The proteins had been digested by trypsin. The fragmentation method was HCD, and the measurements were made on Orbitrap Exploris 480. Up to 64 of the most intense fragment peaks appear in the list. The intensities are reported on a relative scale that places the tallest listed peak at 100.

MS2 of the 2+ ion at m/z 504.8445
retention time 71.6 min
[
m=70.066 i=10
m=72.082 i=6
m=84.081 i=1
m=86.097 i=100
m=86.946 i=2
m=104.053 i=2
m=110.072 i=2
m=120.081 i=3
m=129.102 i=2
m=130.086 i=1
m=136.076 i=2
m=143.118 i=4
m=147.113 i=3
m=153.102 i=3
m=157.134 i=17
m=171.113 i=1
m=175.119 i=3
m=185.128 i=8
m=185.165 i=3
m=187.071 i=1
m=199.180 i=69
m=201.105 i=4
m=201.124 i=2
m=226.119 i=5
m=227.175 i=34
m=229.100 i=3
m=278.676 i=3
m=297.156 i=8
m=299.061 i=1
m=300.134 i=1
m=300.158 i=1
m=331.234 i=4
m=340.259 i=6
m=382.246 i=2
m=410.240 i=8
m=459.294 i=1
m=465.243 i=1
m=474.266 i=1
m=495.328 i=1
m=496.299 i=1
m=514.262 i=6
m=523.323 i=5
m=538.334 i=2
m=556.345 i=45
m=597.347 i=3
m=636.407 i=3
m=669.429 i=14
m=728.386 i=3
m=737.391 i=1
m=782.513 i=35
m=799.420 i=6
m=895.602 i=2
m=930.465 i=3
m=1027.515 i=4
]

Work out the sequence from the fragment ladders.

A neutral mass of 1007.674 Da follows from the precursor at m/z 504.8445 with charge 2+.

Stepping through the y ions from the C-terminus, beginning from water plus a proton (19.018):
y1 147.113: +128.095 = K
y3 331.234: +184.121 = a gap (could be A + L/I, in either order)
y4 459.294: +128.060 = Q
y5 556.345: +97.051 = P
y6 669.429: +113.084 = L/I
y7 782.513: +113.084 = L/I
y8 895.602: +113.089 = L/I
How far from the last y ion to MH+? 113.08 = L/I

Reading the b ions from the N-terminus, with a proton (1.007) as the start:
b2 227.175: +226.168 = maybe L/I + L/I
b3 340.259: +113.084 = L/I

These singly charged ions give only part of the sequence: LLLLPQ<gap 184.121>K. Read L as L or I.

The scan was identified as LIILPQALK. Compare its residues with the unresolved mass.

184.121 Da is AL, whose residues add up to 184.121.
Total: 1007.674 Da calculated, 1007.674 Da from the precursor.

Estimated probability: 99%
What each peak is:
- 147.113: y1 +K
- 331.234: y3 +AL
- 459.294: y4 +Q
- 556.345: y5 +P
- 278.676: y5^2
- 669.429: y6 +L
- 782.513: y7 +I
- 895.602: y8 +I
- 227.175: b2 +LI
- 340.259: b3 +I
- 129.102: y1-H2O
- 130.086: y1-NH3
- 199.180: a2
- 157.134: internal AL-CO
- 185.128: internal AL
- 226.119: internal PQ
- 297.156: internal PQA
- 410.240: internal LPQA
- 70.066: imm(P)
- 84.081: imm(K-NH3)
- 86.097: imm(L/I)